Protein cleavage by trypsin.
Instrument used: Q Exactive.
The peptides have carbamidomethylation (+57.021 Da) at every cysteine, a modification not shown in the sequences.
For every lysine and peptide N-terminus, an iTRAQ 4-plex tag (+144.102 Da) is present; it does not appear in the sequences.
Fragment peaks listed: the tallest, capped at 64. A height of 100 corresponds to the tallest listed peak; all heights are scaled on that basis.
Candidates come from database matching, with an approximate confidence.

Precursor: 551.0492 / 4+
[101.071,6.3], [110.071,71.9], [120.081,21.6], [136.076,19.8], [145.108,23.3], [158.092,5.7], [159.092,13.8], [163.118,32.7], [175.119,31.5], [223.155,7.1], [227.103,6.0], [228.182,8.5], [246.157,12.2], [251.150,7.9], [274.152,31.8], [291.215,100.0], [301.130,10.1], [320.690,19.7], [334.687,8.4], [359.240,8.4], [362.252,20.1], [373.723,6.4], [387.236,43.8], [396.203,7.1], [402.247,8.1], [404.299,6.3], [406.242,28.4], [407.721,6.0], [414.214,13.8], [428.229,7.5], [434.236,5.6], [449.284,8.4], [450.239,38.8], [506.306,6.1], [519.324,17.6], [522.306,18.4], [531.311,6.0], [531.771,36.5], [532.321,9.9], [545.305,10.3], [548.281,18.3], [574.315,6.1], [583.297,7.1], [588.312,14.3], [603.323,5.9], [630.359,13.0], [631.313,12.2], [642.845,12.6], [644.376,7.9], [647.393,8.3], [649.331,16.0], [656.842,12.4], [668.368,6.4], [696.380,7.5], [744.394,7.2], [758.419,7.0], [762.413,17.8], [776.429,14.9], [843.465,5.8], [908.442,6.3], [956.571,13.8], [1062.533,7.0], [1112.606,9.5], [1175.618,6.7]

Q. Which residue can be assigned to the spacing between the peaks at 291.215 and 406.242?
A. The gap equals 115.027 and corresponds to aspartate (D), which has a residue mass of 115.027.

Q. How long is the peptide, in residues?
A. 16 residues in total.

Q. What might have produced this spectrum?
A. TTSNTLHYIHIEQLDK
Match confidence: firm

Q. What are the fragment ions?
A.
* 291.215 = y1
* 406.242 = y2
* 519.324 = y3
* 776.429 = y5
* 246.157 = b1
* 434.236 = b3
* 548.281 = b4
* 649.331 = b5
* 762.413 = b6
* 450.239 = b7++
* 1062.533 = b8
* 531.771 = b8++
* 1175.618 = b9
* 588.312 = b9++
* 656.842 = b10++
* 630.359 = y4-NH3
* 758.419 = y5-H2O
* 631.313 = b5-H2O
* 744.394 = b6-H2O
* 223.155 = int(LH-CO)
* 251.150 = int(LH)
* 301.130 = int(HY)
* 414.214 = int(LHY)
* 101.071 = Q immonium
* 110.071 = H immonium
* 136.076 = Y immonium
* 145.108 = whole tag